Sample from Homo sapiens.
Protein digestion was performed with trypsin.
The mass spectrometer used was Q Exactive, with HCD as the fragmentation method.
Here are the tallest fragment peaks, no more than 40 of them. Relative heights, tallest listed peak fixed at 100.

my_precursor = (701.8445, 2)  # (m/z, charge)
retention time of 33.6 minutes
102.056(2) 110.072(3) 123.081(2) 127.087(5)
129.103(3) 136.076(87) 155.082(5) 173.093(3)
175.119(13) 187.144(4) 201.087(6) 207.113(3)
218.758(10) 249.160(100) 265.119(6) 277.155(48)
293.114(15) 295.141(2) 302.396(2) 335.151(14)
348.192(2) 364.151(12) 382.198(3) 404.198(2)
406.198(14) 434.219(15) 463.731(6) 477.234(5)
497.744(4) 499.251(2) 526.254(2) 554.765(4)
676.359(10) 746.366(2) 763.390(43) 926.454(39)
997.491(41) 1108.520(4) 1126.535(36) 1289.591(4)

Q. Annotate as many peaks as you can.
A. 102.06 is immonium E, 136.08 is immonium Y, 173.09 is int(EA-CO), 175.12 is y1, 201.09 is int(EA), 249.16 is a2, 265.12 is int(YE-CO), 277.16 is b2, 293.11 is int(YE), 335.15 is y2, 364.15 is int(YEA), 382.20 is y5 2+, 406.20 is b3, 434.22 is y3, 463.73 is y6 2+, 477.23 is b4, 499.25 is y7 2+, 526.25 is b8-NH3 2+, 554.77 is y8-H2O 2+, 676.36 is y4, 746.37 is y5-NH3, 763.39 is y5, 926.45 is y6, 997.49 is y7, 1108.52 is y8-H2O, 1126.54 is y8, 1289.59 is y9

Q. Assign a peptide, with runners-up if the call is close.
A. LYEAYSK(+114.04)VC(+57.02)R, very high, 99%

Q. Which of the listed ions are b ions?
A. b2, b3 and b4.

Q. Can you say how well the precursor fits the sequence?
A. Expected m/z 701.8428; deviation +2.4 ppm.